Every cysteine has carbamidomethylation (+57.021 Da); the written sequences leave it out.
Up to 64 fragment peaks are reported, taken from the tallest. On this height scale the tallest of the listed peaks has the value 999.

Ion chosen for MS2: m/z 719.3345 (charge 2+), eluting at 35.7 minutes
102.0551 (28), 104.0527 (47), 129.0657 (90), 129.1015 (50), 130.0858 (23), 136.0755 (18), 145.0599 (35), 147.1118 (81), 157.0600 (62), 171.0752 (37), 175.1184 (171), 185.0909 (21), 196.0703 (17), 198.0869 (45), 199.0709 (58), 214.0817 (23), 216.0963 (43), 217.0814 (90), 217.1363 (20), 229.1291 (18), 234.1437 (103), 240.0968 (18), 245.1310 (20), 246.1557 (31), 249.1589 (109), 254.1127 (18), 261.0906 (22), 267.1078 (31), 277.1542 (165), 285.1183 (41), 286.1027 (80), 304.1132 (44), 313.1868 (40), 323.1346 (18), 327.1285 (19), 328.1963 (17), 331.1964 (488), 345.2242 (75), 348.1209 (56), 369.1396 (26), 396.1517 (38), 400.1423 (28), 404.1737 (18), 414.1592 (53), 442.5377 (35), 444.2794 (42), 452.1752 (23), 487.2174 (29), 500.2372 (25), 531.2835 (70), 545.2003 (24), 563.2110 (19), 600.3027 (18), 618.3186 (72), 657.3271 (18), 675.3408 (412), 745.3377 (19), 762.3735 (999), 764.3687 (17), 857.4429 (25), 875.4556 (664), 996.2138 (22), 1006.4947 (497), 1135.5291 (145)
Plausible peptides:
  AGSSEMLSGSGEVAR, probability 99%
Elemental formula: C56H96N18O24S; Matched intensity: 71%; Bond coverage: 12 of 14
What each peak is: immonium E (102.0551), immonium M (104.0527), b2 (129.0657), internal GS (145.0599), y1 (175.1184), b3-H2O (198.0869), internal SE-H2O (199.0709), b3 (216.0963), internal SE (217.0814), internal ML-CO (217.1363), y2-NH3 (229.1291), internal ML (245.1310), y2 (246.1557), internal EM (261.0906), b4-H2O (285.1183), internal SSE-H2O (286.1027), internal SSE (304.1132), y3-NH3 (328.1963), y3 (345.2242), internal SEM (348.1209), b5-H2O (414.1592), y5 (531.2835), b6-H2O (545.2003), b6 (563.2110), y6-H2O (600.3027), y6 (618.3186), y7-H2O (657.3271), y7 (675.3408), y8-NH3 (745.3377), y8 (762.3735), y9-H2O (857.4429), y9 (875.4556), y10 (1006.4947), y11 (1135.5291)

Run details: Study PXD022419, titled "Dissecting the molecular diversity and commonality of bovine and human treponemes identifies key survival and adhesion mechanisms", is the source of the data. Conditions of this sample: material: cell pellet. Digestion protease: trypsin. Analysis was carried out on Q Exactive.